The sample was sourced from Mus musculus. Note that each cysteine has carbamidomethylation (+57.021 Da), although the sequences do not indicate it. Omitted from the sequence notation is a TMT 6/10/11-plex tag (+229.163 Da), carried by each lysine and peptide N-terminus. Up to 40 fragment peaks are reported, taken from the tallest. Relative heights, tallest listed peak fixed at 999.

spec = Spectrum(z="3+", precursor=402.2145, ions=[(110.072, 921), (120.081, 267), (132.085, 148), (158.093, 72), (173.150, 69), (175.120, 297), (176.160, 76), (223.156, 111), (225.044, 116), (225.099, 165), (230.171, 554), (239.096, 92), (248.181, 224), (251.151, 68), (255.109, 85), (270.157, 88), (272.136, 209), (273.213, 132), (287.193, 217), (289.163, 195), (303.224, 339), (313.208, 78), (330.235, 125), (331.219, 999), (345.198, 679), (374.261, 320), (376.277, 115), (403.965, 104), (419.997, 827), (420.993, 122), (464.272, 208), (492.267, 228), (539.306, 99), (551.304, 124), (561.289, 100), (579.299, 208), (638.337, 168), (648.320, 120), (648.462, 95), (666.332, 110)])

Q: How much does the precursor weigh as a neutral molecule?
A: (m/z − 1.00728) × 3 = 1203.622 Da.

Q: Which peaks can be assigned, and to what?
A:
* 175.120 = y1
* 289.163 = y2
* 539.306 = y4
* 270.157 = y4++
* 345.198 = b1
* 492.267 = b2
* 579.299 = b3
* 666.332 = b4
* 158.093 = y1-NH3
* 272.136 = y2-NH3
* 561.289 = b3-H2O
* 648.320 = b4-H2O
* 464.272 = a2
* 551.304 = a3
* 638.337 = a4
* 223.156 = internal-HI-CO
* 225.099 = internal-SH
* 251.151 = internal-HI
* 110.072 = Imm-H
* 120.081 = Imm-F
* 230.171 = cleaved tag

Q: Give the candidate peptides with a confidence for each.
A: N(+0.98)FSSHINR [0.99]

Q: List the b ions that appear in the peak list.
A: b1, b2, b3 and b4.

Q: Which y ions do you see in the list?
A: y1, y2 and y4.

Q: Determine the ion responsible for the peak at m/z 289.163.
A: The signal at m/z 289.163 is annotated y2: the last 2 residues (NR), charge 1+.

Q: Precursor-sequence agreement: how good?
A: m/z calculated: 402.2139. Resulting error: +1.4 ppm.